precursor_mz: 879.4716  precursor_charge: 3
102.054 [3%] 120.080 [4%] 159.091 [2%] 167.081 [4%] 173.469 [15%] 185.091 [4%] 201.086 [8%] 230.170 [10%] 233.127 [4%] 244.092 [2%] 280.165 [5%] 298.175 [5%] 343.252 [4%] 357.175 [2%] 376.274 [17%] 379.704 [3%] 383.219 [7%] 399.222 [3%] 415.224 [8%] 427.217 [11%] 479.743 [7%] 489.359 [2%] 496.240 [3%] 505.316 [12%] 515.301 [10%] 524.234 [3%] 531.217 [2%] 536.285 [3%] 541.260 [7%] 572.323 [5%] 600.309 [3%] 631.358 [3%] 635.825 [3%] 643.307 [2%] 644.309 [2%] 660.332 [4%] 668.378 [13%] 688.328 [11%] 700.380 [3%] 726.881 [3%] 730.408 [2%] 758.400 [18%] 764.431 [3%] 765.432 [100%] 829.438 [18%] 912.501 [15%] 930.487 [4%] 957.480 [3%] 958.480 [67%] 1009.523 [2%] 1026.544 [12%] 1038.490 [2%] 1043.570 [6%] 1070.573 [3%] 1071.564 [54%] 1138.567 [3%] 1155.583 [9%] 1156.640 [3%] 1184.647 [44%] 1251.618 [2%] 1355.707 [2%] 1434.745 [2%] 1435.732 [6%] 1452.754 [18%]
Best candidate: [TMT6plex]-IGDGWAELLPSLENFPYEK[TMT6plex]
Match confidence: 0.99
Also possible: -
Formula: C118[13C]8H188N24[15N]2O35
Intensity explained: 86%
Bond coverage: 16 of 18
Taxon: Chaetomium thermophilum
Neutral mass: 2635.393 Da
Peak labels: 102.054 is imm E; 120.080 is imm F; 159.091 is imm W; 167.081 is internal PS-H2O; 185.091 is internal PS; 201.086 is internal AE; 230.170 is cleaved tag; 244.092 is internal EN; 280.165 is internal LPS-H2O; 298.175 is internal LPS; 343.252 is b1; 357.175 is internal LEN; 376.274 is y1; 383.219 is y4^2+; 427.217 is internal PSLE; 505.316 is y2; 515.301 is b3; 541.260 is internal PSLEN; 572.323 is b4; 668.378 is y3; 688.328 is internal PSLENF; 726.881 is y10^2+; 730.408 is a5; 758.400 is b5; 765.432 is y4; 829.438 is b6; 912.501 is y5; 930.487 is a7; 958.480 is b7; 1009.523 is y6-NH3; 1026.544 is y6; 1043.570 is a8; 1071.564 is b8; 1138.567 is y7-NH3; 1155.583 is y7; 1184.647 is b9; 1355.707 is y9; 1434.745 is y10-H2O; 1435.732 is y10-NH3; 1452.754 is y10

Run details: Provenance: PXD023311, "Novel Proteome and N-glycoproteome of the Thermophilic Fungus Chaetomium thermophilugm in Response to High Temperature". The analysed material came from Thermochaetoides thermophila. The sample: strain: CGMCC 3.17990; material: mycelium; medium: CCM medium; time: 3 days growth; temperature: 30, 50 and 55 °C mixed in one TMT set; fraction: 7. The sample was digested using trypsin. Spectra were recorded on Q Exactive Plus using HCD fragmentation.